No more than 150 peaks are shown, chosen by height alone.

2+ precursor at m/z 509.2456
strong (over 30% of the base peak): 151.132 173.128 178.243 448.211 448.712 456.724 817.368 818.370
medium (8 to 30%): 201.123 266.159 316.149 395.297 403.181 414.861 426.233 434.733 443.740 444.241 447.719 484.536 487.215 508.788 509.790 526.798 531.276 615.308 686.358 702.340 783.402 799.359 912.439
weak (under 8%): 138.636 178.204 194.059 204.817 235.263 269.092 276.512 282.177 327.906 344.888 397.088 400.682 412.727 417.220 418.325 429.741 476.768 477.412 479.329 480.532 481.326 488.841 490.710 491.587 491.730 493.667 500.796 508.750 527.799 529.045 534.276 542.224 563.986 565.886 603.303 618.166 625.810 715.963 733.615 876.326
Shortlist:
  SLDGNKPAES (high)
Chemical formula: C41H68N12O18
Precursor error: -0.8 ppm
Intensity explained: 49%
Cleavages seen: 6 of 9
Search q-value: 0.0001
Explained peaks:
817.368	y8
448.211	b9-17^2
818.370	y8 iso1
456.724	b9^2
448.712	b9-17^2 iso1
173.128	a2
201.123	b2
702.340	y7
403.181	y4
615.308	b6
912.439	b9
783.402	b8
426.233	internal KPAE
487.215	b5
799.359	y8-18
316.149	b3
531.276	y5
447.719	b9-18^2

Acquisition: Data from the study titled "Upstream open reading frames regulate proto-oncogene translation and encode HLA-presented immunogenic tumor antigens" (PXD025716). Sample origin: Homo sapiens. Immunopeptidome study searching for HLA class I ligands derived from upstream open reading frames (uORFs) in malignant and benign tissues to find tumor-associated antigens. This deposit holds only benign CD34-enriched hematopoietic progenitor cells from five donors, each measured in 3 to 5 technical replicate injections. Recorded for this sample: material: CD34-enriched hematopoietic progenitor cells from mobilized blood; clinical group: benign (no hematological malignancy); extract: HLA class I peptides (W6/32 immunoaffinity); method: nano-LC-MS/MS, Orbitrap Fusion Lumos, CID, positive. Take into account that no protease digestion was applied to these peptides. How were the ions fragmented? By CID.